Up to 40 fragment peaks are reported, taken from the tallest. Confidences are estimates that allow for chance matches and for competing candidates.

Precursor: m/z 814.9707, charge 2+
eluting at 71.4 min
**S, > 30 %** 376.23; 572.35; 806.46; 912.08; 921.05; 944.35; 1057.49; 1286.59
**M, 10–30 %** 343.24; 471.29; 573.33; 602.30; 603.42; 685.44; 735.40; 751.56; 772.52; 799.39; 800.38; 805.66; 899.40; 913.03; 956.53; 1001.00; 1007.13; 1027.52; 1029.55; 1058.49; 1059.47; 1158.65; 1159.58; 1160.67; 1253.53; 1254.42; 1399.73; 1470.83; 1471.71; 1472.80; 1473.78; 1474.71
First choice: [TMT6plex]-LQMC[Nethylmaleimide]NLPVK[TMT6plex] (high)
Modifications: a TMT 6/10/11-plex tag on the N-terminus, N-ethylmaleimide on C4 and a TMT 6/10/11-plex tag on K9; Calculated monoisotopic mass: 1627.9196 Da; Precursor error: +4.5 ppm; Matched intensity: 57%; Organism: Mus musculus; Measured neutral mass: 1627.927 Da; Order taken from the database: P7-V8
Peak annotations: y1 = 376.23, y3 = 572.35, y4 = 685.44, y5 = 799.39, y6 = 1027.52, y7 = 1158.65, y8 = 1286.59, b1 = 343.24, b2 = 471.29, b3 = 602.30, b5 = 944.35, b6 = 1057.49, b8 = 1253.53, y3 iso1 = 573.33, b3 iso1 = 603.42, b6 iso1 = 1058.49, y7 iso1 = 1159.58, b8 iso1 = 1254.42

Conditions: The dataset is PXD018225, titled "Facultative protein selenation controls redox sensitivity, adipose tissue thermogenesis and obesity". The analysed material came from Mus musculus. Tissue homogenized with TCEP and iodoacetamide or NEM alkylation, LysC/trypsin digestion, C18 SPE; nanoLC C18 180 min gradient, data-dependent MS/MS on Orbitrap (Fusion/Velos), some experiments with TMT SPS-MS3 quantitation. The digestion used trypsin. Fragmentation: CID; instrument: LTQ Orbitrap Velos. MS2 resolution: low (0.5 m/z tolerance).